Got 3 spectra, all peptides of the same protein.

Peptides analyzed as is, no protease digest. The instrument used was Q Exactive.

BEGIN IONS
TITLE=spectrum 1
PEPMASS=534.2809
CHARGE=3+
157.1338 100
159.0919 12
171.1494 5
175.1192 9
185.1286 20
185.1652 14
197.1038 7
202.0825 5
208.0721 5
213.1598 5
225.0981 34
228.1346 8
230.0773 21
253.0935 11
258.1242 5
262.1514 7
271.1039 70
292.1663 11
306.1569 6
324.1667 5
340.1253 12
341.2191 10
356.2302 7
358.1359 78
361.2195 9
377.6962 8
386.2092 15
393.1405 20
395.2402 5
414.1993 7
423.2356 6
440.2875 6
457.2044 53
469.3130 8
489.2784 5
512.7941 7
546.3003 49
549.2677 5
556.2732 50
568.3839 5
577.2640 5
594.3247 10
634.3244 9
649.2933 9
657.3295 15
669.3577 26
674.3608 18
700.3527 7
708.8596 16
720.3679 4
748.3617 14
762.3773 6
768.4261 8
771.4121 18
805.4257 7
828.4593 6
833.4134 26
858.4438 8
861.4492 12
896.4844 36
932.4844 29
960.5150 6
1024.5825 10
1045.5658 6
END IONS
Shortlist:
* AINDYKGAVIVVSHD [99%]
Peak annotations:
157.1338: a2
358.1359: y3
271.1039: y2
457.2044: y4
556.2732: y5
896.4844: y9
225.0981: int(SH)
932.4844: b9
669.3577: y6
833.4134: b8
230.0773: int(ND)
185.1286: b2
393.1405: int(NDY)
708.8596: y13²⁺
185.1652: int(VI-CO)
340.1253: y3-H2O
292.1663: int(YK)
253.0935: y2-H2O
1024.5825: y10
594.3247: y11²⁺
341.2191: int(GAVI)
768.4261: y7
228.1346: int(IN)
197.1038: int(SH-CO)
414.1993: b4
356.2302: int(KGAV)
805.4257: a8
512.7941: y10²⁺
700.3527: y13-NH3²⁺
423.2356: int(VVSH)
1045.5658: b10
762.3773: b7
306.1569: int(VSH-H2O)
324.1667: int(VSH)
577.2640: b5
202.0825: int(ND-CO)
213.1598: int(VI)
549.2677: a5

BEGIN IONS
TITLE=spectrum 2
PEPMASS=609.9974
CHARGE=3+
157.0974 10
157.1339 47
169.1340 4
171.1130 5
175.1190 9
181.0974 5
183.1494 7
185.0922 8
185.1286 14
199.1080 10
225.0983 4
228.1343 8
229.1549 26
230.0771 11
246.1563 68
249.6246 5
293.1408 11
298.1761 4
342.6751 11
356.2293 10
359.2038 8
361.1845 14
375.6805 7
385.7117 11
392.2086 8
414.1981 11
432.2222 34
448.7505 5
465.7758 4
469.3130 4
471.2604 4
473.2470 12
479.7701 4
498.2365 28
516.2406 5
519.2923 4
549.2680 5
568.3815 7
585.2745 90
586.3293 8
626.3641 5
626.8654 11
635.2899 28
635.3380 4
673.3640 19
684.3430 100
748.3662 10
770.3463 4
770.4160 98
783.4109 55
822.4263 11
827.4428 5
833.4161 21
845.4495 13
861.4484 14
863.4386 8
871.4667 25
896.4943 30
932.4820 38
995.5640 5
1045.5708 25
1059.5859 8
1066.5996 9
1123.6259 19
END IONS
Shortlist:
* AINDYKGAVIVVSHDAR [99%]
Peak annotations:
684.3430: y6
585.2745: y5
246.1563: y2
783.4109: y7
157.1339: a2
932.4820: b9
896.4943: y8
1045.5708: b10
833.4161: b8
1123.6259: y11
185.1286: b2
361.1845: y3
293.1408: y5²⁺
342.6751: y6²⁺
230.0771: int(ND)
414.1981: b4
822.4263: y15²⁺
356.2293: int(KGAV)
1066.5996: y10
175.1190: y1
228.1343: int(IN)
392.2086: y7²⁺
171.1130: int(AV)
448.7505: y8²⁺
249.6246: y4²⁺
995.5640: y9
626.3641: y12²⁺
181.0974: y3²⁺
225.0983: int(SH)

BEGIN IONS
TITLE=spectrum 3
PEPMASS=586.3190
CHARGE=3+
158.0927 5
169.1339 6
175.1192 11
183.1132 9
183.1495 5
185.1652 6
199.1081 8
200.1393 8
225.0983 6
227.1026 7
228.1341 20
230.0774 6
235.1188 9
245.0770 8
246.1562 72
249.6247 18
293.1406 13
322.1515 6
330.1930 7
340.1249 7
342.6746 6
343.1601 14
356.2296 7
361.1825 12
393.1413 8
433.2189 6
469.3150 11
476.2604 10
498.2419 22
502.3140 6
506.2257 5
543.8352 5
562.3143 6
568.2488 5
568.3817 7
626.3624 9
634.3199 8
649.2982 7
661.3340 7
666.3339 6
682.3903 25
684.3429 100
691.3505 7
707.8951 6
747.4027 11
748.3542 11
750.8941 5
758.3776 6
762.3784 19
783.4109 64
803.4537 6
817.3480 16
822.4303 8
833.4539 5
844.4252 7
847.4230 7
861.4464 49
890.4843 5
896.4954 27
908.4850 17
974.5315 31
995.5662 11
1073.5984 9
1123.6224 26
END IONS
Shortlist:
* INDYKGAVIVVSHDAR [99%]
Peak annotations:
684.3429: y6
246.1562: y2
783.4109: y7
861.4464: b8
974.5315: b9
896.4954: y8
1123.6224: y11
498.2419: y4
228.1341: b2
762.3784: b7
249.6247: y4²⁺
343.1601: b3
293.1406: y5²⁺
361.1825: y3
175.1192: y1
995.5662: y9
626.3624: y12²⁺
1073.5984: b10
634.3199: b5
200.1393: a2
393.1413: int(NDY)
822.4303: y15²⁺
844.4252: b8-NH3
356.2296: int(KGAV)
340.1249: int(SHD)
230.0774: int(ND)
225.0983: int(SH)
666.3339: y6-H2O
342.6746: y6²⁺
707.8951: y13²⁺
562.3143: y11²⁺
568.2488: y5-NH3
833.4539: a8
506.2257: b4
158.0927: y1-NH3

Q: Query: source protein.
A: ATP-binding cassette sub-family F member 1 (Abcf1, Q6P542, Mus musculus).

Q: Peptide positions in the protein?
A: AINDYKGAVIVVSHD (776-790), AINDYKGAVIVVSHDAR (776-792), INDYKGAVIVVSHDAR (777-792).

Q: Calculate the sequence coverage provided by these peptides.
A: 2% of the protein: 17 of 837 residues.